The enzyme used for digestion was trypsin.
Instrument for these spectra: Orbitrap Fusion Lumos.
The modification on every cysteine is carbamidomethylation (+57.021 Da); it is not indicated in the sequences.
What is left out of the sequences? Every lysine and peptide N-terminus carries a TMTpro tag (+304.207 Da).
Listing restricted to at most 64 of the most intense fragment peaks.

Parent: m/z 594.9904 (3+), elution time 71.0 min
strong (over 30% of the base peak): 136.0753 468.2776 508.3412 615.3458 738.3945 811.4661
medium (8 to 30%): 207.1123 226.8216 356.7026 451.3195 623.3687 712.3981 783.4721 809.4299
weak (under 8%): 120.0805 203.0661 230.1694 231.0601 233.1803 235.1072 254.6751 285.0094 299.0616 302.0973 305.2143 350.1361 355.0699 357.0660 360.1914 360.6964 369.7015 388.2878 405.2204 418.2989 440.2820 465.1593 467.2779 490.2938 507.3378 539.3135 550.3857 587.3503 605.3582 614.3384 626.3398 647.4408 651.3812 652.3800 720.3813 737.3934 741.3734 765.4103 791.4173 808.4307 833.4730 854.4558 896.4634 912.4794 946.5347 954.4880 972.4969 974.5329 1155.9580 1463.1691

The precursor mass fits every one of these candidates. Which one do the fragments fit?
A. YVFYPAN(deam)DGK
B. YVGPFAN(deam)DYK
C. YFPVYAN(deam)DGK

(C)

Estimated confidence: 0.99
What each peak is: 120.0805 is imm F | 136.0753 is imm Y | 203.0661 is int. N(deam)D-CO | 207.1123 is int. YA-CO | 231.0601 is int. N(deam)D | 235.1072 is int. YA | 254.6751 is y2²⁺ | 302.0973 is int. AN(deam)D | 305.2143 is cleaved tag | 350.1361 is int. YAN(deam) | 360.1914 is int. PVY | 360.6964 is y4-H2O²⁺ | 369.7015 is y4²⁺ | 405.2204 is y5²⁺ | 440.2820 is a1 | 451.3195 is y1 | 465.1593 is int. YAN(deam)D | 468.2776 is b1 | 508.3412 is y2 | 587.3503 is a2 | 605.3582 is y3-H2O | 615.3458 is b2 | 623.3687 is y3 | 712.3981 is b3 | 720.3813 is y4-H2O | 738.3945 is y4 | 783.4721 is a4 | 791.4173 is y5-H2O | 809.4299 is y5 | 811.4661 is b4 | 946.5347 is a5 | 954.4880 is y6-H2O | 972.4969 is y6 | 974.5329 is b5